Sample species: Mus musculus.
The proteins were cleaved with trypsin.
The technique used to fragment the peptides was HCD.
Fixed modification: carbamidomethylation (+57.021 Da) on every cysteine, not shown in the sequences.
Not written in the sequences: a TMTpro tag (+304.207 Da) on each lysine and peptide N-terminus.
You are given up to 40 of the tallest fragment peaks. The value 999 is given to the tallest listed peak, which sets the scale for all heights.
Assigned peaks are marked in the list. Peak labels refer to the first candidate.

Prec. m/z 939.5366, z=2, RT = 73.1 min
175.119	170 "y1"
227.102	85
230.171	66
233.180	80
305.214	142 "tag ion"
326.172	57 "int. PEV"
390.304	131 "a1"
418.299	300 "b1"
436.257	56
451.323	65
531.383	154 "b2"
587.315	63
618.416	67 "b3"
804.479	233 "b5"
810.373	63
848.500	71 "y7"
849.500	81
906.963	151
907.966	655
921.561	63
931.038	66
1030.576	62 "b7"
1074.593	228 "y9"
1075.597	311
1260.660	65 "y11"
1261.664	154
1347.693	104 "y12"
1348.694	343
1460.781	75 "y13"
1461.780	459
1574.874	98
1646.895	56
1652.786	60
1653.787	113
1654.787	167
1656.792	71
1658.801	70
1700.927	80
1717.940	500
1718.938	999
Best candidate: LLSGEPEVQYVALR
Reliability: probable, 90%
Modified residues: only the fixed ones
Molecular formula: C79[13C]7H141N19[15N]2O25
Error: +0.2 ppm
Intensity explained: 27%
Species: Mus musculus
Precursor neutral mass: 1877.059 Da
Order not shown by the fragments: G4-E5, P6-E7, V8-L13